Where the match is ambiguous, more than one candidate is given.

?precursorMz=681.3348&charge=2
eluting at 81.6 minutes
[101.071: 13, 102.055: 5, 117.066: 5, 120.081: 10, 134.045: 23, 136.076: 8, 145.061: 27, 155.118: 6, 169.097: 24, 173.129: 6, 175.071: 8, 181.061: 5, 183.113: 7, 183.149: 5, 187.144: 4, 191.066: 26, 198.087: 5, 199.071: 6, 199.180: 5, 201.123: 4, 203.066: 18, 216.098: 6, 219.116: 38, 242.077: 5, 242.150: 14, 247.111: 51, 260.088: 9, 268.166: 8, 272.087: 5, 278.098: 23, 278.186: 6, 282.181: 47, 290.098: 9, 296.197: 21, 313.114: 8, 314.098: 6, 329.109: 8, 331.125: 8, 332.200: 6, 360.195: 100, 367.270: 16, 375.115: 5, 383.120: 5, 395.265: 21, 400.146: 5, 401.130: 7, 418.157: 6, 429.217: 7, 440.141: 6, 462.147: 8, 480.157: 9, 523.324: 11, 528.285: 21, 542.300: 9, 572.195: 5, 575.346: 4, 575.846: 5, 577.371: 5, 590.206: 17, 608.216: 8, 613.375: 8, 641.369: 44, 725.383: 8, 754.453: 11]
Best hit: M[+15.9949]VIPALIQSDSGD [secure, 99%]
Mass error: +0.5 ppm; Matched intensity: 79%; Species: Homo sapiens; Neutral mass: 1360.655 Da; Order not shown by the fragments: M1-V2, P4-A5, S9-D10
Peak identities: {"360.195": "b3", "247.111": "b2", "282.181": "internal-IPA", "641.369": "b6", "219.116": "a2", "145.061": "internal-SG", "191.066": "y2", "169.097": "internal-PA", "134.045": "y1", "278.098": "y3", "395.265": "internal-IPAL", "528.285": "b5", "296.197": "b3-64", "203.066": "internal-SD", "590.206": "y6-18", "242.150": "internal-IQ", "101.071": "immonium Q", "754.453": "b7", "523.324": "internal-PALIQ", "290.098": "internal-SDS", "260.088": "y3-18", "480.157": "y5", "313.114": "internal-QSD-18", "331.125": "internal-QSD", "175.071": "internal-SD-28", "608.216": "y6", "613.375": "a6", "462.147": "y5-18", "183.113": "b2-64", "216.098": "internal-QS", "332.200": "a3", "418.157": "internal-QSDS", "198.087": "internal-QS-18", "117.066": "internal-SG-28", "375.115": "y4-18", "577.371": "b6-64", "272.087": "internal-SDS-18"}

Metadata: Taxonomy: Homo sapiens. The sample: material: T lymphocyte nuclei; extract: TiO2 phosphopeptide enrichment; silac mix: resting vs IL-2 stimulated 5 min. Fragmented using HCD.